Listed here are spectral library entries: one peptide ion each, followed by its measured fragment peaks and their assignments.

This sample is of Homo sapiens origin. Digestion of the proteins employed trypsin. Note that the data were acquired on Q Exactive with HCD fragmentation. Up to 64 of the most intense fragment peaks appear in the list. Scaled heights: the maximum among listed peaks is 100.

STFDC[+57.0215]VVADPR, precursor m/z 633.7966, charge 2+
201.124 : 2;
203.782 : 1;
204.467 : 1;
215.139 : 1;
216.098 : 6;
216.954 : 1;
232.111 : 3 int(C[+57.0215]V-CO);
249.160 : 2;
253.094 : 2;
253.403 : 1;
254.160 : 2 y2-H2O;
255.145 : 4 y2-NH3;
260.106 : 2 int(C[+57.0215]V);
263.100 : 3 int(FD);
270.106 : 1;
270.180 : 2 int(VVA);
272.171 : 100 y2;
276.063 : 2 int(DC[+57.0215]);
280.128 : 2;
287.135 : 2;
300.169 : 2;
310.902 : 1;
318.144 : 3 b3-H2O;
332.125 : 3;
361.246 : 2;
373.203 : 3;
375.130 : 2;
380.152 : 2;
423.133 : 5 int(FDC[+57.0215]);
437.189 : 4;
451.186 : 3 b4;
467.987 : 2;
521.198 : 2;
557.304 : 10 y5;
558.299 : 2;
617.335 : 2;
656.374 : 8 y6;
745.397 : 8;
816.405 : 6 y7;
851.446 : 6;
858.481 : 2;
912.548 : 2;
931.428 : 9 y8;
1051.529 : 3;
1078.505 : 5 y9
How sure: very strong, 99%

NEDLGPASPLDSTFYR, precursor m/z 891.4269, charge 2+
201.123 : 4 int(DL-CO);
216.098 : 7 a2;
226.082 : 8 b2-H2O;
226.117 : 4 int(GPA);
227.066 : 8 b2-NH3;
229.118 : 4 int(DL);
244.092 : 51 b2;
256.129 : 5 int(PAS);
295.138 : 6;
300.082 : 3;
313.150 : 7 int(GPAS);
324.081 : 3;
338.181 : 4 y2;
340.151 : 4;
341.108 : 8 b3-H2O;
341.268 : 3;
342.093 : 7 b3-NH3;
359.029 : 5;
359.119 : 69 b3;
390.205 : 6;
444.210 : 7 a4;
472.202 : 7 b4;
484.198 : 5;
507.365 : 3;
511.211 : 4 b5-H2O;
512.197 : 4 b5-NH3;
529.228 : 9 b5;
614.236 : 4;
624.406 : 4;
638.297 : 4;
673.328 : 37 y5;
698.305 : 4;
788.354 : 11 y6;
910.257 : 4;
981.467 : 8 y8-NH3;
998.493 : 99 y8;
1085.522 : 41 y9;
1156.562 : 7 y10;
1161.856 : 4;
1208.480 : 4;
1253.616 : 75 y11;
1293.614 : 7 y12-NH3;
1294.652 : 5;
1310.636 : 100 y12;
1423.721 : 11 y13;
1452.186 : 4;
1524.969 : 4;
1538.737 : 5 y14
How sure: very strong, 99%

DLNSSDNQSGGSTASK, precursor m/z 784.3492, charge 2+
201.123 : 100 a2;
201.140 : 14;
202.083 : 19 int(NS);
229.118 : 38 b2;
229.308 : 9;
233.716 : 10;
234.145 : 27 y2;
255.738 : 10;
305.182 : 23 y3;
343.162 : 18 b3;
385.173 : 11;
406.230 : 21 y4;
423.905 : 12;
550.281 : 28 y6;
607.306 : 38 y7;
694.338 : 73 y8;
734.515 : 17;
805.367 : 16 y9-NH3;
822.396 : 22 y9;
936.434 : 45 y10;
1051.466 : 36 y11;
1138.487 : 35 y12;
1225.521 : 41 y13;
1230.991 : 16;
1310.027 : 18;
1485.044 : 16
How sure: very strong, 99%

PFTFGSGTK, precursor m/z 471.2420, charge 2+
201.123 : 12;
203.103 : 6;
210.025 : 22;
211.143 : 18;
212.020 : 10;
213.160 : 8;
215.138 : 11;
217.133 : 100 a2;
219.112 : 15;
219.914 : 7;
221.129 : 10 int(FT-CO);
225.310 : 7;
225.887 : 7;
229.156 : 7;
236.602 : 7;
241.996 : 8;
245.128 : 28 b2;
247.107 : 9;
249.122 : 10 int(FT);
253.121 : 9;
255.108 : 15;
260.196 : 21;
273.119 : 9;
279.168 : 10;
291.268 : 7;
298.175 : 18;
305.180 : 8 y3;
323.172 : 16;
340.195 : 9;
346.173 : 10 b3;
377.245 : 12;
392.212 : 15 y4;
411.260 : 12;
449.237 : 39 y5;
557.366 : 58;
569.315 : 8;
596.305 : 42 y6;
622.381 : 12;
628.362 : 10;
670.452 : 20;
679.342 : 11 y7-H2O;
697.350 : 90 y7;
701.309 : 13;
737.399 : 35;
771.490 : 15;
823.461 : 10;
826.414 : 16 y8-H2O;
844.419 : 60 y8
How sure: very strong, 99%